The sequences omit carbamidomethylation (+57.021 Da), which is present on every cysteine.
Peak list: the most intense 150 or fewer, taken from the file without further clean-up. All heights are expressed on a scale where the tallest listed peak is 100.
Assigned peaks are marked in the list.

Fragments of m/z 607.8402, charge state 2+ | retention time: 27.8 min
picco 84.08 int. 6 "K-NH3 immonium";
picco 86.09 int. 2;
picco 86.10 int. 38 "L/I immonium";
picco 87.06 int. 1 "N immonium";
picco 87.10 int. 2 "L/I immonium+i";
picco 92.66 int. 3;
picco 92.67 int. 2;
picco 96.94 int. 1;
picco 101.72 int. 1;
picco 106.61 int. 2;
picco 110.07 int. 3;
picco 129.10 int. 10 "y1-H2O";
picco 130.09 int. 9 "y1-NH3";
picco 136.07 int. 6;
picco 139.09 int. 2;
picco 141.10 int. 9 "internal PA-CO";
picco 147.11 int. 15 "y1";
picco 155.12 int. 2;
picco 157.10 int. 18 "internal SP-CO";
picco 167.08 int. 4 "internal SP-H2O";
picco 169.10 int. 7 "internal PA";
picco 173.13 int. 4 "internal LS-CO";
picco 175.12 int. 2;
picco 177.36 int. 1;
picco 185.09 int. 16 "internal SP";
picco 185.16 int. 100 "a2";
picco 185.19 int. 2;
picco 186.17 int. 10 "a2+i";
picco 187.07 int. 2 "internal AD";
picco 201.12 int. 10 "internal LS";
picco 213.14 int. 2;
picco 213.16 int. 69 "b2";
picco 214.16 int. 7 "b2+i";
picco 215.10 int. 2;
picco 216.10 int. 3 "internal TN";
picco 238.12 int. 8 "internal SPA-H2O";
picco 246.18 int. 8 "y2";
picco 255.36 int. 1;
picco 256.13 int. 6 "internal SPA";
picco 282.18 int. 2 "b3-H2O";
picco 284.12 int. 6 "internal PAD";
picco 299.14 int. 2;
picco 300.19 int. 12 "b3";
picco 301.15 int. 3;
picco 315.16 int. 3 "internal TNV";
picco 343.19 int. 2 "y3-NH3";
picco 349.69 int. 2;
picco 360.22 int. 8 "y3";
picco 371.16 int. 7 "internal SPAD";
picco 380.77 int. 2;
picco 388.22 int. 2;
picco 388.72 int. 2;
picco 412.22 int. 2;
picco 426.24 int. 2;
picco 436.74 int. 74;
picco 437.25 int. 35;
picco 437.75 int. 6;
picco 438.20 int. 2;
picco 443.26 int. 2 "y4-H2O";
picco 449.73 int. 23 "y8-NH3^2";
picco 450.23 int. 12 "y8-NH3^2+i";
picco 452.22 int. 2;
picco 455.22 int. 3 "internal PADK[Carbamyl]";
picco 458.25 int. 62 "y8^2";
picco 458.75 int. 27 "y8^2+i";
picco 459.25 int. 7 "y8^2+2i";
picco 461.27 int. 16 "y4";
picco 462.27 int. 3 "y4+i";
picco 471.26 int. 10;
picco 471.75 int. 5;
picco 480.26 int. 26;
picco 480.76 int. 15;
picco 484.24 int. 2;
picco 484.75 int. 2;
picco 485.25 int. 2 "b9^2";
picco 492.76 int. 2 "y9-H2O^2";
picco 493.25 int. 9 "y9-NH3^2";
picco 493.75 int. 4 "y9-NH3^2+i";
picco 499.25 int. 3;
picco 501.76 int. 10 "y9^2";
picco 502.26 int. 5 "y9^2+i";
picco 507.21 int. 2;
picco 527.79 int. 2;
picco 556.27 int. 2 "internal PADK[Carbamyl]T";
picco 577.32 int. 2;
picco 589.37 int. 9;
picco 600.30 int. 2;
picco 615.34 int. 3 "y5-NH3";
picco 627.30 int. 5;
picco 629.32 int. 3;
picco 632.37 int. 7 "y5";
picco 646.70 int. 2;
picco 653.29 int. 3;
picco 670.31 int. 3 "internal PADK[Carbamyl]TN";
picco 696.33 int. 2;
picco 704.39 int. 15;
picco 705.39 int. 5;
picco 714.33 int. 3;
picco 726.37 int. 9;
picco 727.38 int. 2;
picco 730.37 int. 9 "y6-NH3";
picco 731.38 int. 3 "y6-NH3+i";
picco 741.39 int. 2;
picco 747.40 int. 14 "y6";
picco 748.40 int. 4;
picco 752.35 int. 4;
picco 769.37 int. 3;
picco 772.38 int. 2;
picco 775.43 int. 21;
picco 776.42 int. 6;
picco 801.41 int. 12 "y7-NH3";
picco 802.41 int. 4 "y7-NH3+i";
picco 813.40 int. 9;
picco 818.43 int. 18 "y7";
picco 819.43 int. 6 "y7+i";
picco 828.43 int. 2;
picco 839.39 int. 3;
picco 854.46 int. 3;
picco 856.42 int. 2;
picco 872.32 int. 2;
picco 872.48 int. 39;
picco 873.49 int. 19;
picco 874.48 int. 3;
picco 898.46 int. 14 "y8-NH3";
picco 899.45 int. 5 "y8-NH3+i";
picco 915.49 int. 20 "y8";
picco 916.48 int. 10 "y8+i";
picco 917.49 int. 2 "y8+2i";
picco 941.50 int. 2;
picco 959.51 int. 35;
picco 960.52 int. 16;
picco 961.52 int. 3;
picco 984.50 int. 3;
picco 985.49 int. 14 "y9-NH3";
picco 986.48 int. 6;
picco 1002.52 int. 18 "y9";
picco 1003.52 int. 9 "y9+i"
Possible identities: {"VLSPADK[Carbamyl]TNVK": 0.90}
Modified residues: carbamylation on K7
Formula: C52H91N15O18
Mass error: -0.7 ppm
Taxon: Homo sapiens
Residues whose order the peaks leave open: V1-L2

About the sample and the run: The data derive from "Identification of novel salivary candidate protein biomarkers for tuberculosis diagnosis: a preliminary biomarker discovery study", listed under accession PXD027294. The sample is from Homo sapiens. The sample: material: saliva. Digest: trypsin. Spectra were acquired by HCD fragmentation; the instrument was Q Exactive.